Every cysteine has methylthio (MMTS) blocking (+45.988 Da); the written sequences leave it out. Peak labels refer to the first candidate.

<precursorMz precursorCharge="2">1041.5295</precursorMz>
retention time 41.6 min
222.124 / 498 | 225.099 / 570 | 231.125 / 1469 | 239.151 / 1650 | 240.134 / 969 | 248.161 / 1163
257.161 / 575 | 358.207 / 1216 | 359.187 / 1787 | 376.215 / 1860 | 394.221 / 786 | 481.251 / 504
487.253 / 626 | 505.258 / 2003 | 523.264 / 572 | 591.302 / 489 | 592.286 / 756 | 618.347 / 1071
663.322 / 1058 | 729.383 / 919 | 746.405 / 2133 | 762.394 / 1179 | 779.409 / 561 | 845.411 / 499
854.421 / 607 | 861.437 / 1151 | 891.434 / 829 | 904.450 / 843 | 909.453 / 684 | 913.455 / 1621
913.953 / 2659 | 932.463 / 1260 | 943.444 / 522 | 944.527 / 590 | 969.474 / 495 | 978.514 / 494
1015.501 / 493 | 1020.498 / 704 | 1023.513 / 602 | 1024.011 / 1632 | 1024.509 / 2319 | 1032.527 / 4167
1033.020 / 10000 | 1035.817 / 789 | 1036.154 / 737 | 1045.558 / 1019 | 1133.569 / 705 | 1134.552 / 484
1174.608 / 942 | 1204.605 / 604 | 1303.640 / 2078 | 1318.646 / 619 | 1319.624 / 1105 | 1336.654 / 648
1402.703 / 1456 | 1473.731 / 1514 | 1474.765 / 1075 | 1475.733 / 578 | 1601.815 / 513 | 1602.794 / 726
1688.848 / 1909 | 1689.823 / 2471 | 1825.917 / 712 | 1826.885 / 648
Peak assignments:
mz,ion
225.099,HS internal
239.151,b2-H2O
240.134,b2-NH3
248.161,y2
257.161,b2
358.207,y3-H2O
359.187,y3-NH3
376.215,y3
394.221,b3
481.251,b4
487.253,y4-H2O
505.258,y4
591.302,b5-H2O
592.286,b5-NH3
618.347,y5
663.322,b6-NH3
729.383,y6-NH3
746.405,y6
762.394,b7-NH3
779.409,b7
845.411,b15-NH3²⁺
861.437,y7
891.434,b8-NH3
904.450,y16-H2O²⁺
909.453,b16-NH3²⁺
913.455,y16²⁺
913.953,y16²⁺+i
932.463,y8
1032.527,precursor-H2O²⁺
1033.020,precursor-NH3²⁺
1045.558,y9
1133.569,b10-NH3
1174.608,y10
1204.605,b11-NH3
1303.640,y11
1318.646,b12-H2O
1319.624,b12-NH3
1336.654,b12
1402.703,y12
1473.731,y13
1601.815,y14
1688.848,y15
1689.823,b15-NH3
1825.917,y16
Suggested sequence: QKHSQAVEELADQLEQTK
How sure: 99%
Modified residues: none
Calculated monoisotopic mass: 2081.0389 Da
Mass error: +2.7 ppm
Matched intensity: 79%
Bonds covered: 15 of 17
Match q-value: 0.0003
Protein: Myosin-9 (Myh9, Q8VDD5)
Position in protein: 1192-1209
Residues the ladder does not order: Q1-K2, T17-K18

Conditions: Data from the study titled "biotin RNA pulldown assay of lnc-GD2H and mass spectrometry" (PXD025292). The sample originates from Mus musculus. Biotinylated lnc-GD2H RNA pulldown from C2C12 protein extract with streptavidin magnetic beads; SDS-PAGE, Coomassie-stained differential band excised, in-gel digestion; LC-MS/MS on Q Exactive; UniProt search. Experimental condition: strain: C2C12; material: myoblast cell protein extract; treatment: biotinylated lnc-GD2H RNA pulldown; extract: streptavidin RNA pulldown, excised gel band. The digesting enzyme was trypsin. The spectra were recorded on Q Exactive.